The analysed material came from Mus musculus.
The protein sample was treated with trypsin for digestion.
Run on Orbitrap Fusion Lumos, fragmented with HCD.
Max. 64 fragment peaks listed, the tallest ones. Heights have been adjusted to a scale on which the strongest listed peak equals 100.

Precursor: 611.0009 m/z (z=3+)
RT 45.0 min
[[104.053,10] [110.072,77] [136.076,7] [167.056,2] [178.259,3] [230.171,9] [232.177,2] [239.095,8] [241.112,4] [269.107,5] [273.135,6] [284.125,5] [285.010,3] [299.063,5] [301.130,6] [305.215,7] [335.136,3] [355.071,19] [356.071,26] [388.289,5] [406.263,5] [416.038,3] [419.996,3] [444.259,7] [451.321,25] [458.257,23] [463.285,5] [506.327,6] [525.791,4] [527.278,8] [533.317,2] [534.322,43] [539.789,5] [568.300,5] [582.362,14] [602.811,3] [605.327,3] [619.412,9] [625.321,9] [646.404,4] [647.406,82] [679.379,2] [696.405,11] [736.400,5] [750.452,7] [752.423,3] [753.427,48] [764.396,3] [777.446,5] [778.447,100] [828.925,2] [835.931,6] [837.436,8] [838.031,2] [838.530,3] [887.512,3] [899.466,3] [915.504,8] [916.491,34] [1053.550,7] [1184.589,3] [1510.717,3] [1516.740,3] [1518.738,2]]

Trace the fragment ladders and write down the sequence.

The neutral mass is 1829.981 Da for the 3+ precursor at m/z 611.0009.

y ions in order from the C-terminus, measured from water plus a proton (19.018):
y1 451.321: +432.303 = K(+304.21)
y2 582.362: +131.041 = M
y3 696.405: +114.043 = N
y4 753.427: +57.022 = G
y5 916.491: +163.064 = Y
y6 1053.550: +137.059 = H
y7 1184.589: +131.039 = M
Last y ion to whole peptide (MH+): 646.40 = a gap consistent with R + W, after taking off the terminal +304.21

Reading from the N-terminal end, the b series starts at a proton (1.007):
b1 406.263: +405.256 = T with the terminal +304.21
b2 463.285: +57.022 = G
b3 534.322: +71.037 = A
b4 647.406: +113.084 = L/I
b5 778.447: +131.041 = M
b6 915.504: +137.057 = H

(+304.21)-TGAIMHYGNMK(+304.21), calculated mass 1829.978 Da, is the peptide that was matched. Caveat: nothing in these steps tells L from I.

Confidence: 99%
Peak identities: 778.447 (b5), 647.406 (b4), 110.072 (immonium H), 753.427 (y4), 534.322 (b3), 916.491 (y5), 451.321 (y1), 458.257 (b6^2), 582.362 (y2), 696.405 (y3), 104.053 (immonium M), 619.412 (a4), 625.321 (b9^2), 527.278 (y6^2), 915.504 (b6), 1053.550 (y6), 136.076 (immonium Y), 305.215 (cleaved tag), 750.452 (a5), 301.130 (internal HY), 273.135 (internal HY-CO), 506.327 (a3), 269.107 (internal MH), 568.300 (b8^2), 406.263 (b1), 736.400 (y4-NH3), 463.285 (b2), 539.789 (b7^2), 241.112 (internal MH-CO), 899.466 (y5-NH3), 1184.589 (y7), 887.512 (a6), 605.327 (parent-NH3^3), 335.136 (internal YGN), 679.379 (y3-NH3)